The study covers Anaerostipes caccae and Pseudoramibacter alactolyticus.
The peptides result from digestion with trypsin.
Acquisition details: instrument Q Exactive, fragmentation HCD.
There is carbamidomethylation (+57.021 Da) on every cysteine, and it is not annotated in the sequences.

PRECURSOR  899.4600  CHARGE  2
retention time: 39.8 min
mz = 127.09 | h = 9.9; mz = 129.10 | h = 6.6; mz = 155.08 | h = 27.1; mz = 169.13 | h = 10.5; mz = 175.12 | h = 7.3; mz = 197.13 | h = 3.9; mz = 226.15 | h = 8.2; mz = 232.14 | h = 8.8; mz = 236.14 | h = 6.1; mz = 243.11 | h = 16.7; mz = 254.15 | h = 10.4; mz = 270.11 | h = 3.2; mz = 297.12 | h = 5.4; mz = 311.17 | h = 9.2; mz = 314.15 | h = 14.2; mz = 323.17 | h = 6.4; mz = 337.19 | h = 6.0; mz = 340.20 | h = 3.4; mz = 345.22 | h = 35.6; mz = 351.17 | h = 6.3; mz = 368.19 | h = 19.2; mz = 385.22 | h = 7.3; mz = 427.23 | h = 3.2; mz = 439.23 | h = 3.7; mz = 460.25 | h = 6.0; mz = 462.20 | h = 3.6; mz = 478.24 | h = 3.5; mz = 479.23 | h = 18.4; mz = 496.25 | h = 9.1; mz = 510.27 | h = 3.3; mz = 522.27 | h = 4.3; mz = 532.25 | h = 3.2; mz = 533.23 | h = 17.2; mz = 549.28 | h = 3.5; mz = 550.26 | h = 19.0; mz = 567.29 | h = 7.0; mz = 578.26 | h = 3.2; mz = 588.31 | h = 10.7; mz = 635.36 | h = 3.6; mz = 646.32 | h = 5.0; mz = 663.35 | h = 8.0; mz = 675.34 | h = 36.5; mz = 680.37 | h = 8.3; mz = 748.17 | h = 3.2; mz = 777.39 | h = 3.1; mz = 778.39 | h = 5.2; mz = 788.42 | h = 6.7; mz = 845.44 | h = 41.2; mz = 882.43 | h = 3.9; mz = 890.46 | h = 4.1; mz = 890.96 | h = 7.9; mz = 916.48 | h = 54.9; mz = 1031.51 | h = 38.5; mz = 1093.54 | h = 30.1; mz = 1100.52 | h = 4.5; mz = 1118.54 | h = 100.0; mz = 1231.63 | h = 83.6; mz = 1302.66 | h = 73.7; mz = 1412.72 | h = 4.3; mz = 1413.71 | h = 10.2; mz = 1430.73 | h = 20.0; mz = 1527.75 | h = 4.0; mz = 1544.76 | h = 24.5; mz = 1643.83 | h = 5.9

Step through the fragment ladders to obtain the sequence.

Precursor neutral mass is 1796.905 Da (m/z 899.4600, charge state 2+).

Starting from water plus a proton (19.018), the y series reads from the C-terminus:
y1 175.12: +156.10 = R
y2 232.14: +57.02 = G
y3 345.22: +113.08 = L/I
y4 460.25: +115.03 = D
y? 588.31: +128.06 = perhaps Q, or A + G (order unknown)
y? 675.34: +87.03 = S
y? 788.42: +113.08 = L/I
y? 845.44: +57.02 = G
y? 916.48: +71.04 = A
y? 1031.51: +115.03 = D
y? 1118.54: +87.03 = S
y? 1231.63: +113.09 = L/I
y? 1302.66: +71.03 = A
y? 1430.73: +128.07 = Q
y? 1544.76: +114.03 = N
y? 1643.83: +99.07 = V
Last y -> MH+ (whole peptide): 154.08 = perhaps G + P (order unknown)

b fragments, read from the N-terminus, starting with one proton (1.007):
b2 155.08: +154.07 = perhaps G + P (order unknown)
b3 254.15: +99.07 = V
b4 368.19: +114.04 = N
b5 496.25: +128.06 = Q
b6 567.29: +71.04 = A
b7 680.37: +113.08 = L/I
b9 882.43: +202.06 = perhaps A + M, or D + S (order unknown)

That gives (154.07 Da)VNQALSDAGLS(128.06 Da)DLGR; these steps do not settle the rest. Leu and Ile weigh the same, so both are written L.

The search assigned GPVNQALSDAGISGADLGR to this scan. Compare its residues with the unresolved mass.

GP accounts for the 154.07 gap (calc. 154.074).
GA accounts for the 128.06 gap (calc. 128.059).
Calculated mass 1796.902 Da; observed 1796.905 Da.

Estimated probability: 99%
Peak identities: 127.09 is a2; 155.08 is b2; 169.13 is int. PV-CO; 175.12 is y1; 197.13 is int. PV; 226.15 is a3; 232.14 is y2; 236.14 is b3-H2O; 243.11 is int. NQ; 254.15 is b3; 311.17 is int. PVN; 314.15 is int. NQA; 340.20 is a4; 345.22 is y3; 351.17 is b4-NH3; 368.19 is b4; 427.23 is int. NQAL; 439.23 is int. PVNQ; 460.25 is y4; 478.24 is b5-H2O; 479.23 is b5-NH3; 496.25 is b5; 510.27 is int. PVNQA; 549.28 is b6-H2O; 550.26 is b6-NH3; 567.29 is b6; 588.31 is y6; 663.35 is b7-NH3; 675.34 is y7; 680.37 is b7; 788.42 is y8; 845.44 is y9; 882.43 is b9; 916.48 is y10; 1031.51 is y11; 1118.54 is y12; 1231.63 is y13; 1302.66 is y14; 1412.72 is y15-H2O; 1413.71 is y15-NH3; 1430.73 is y15; 1527.75 is y16-NH3; 1544.76 is y16; 1643.83 is y17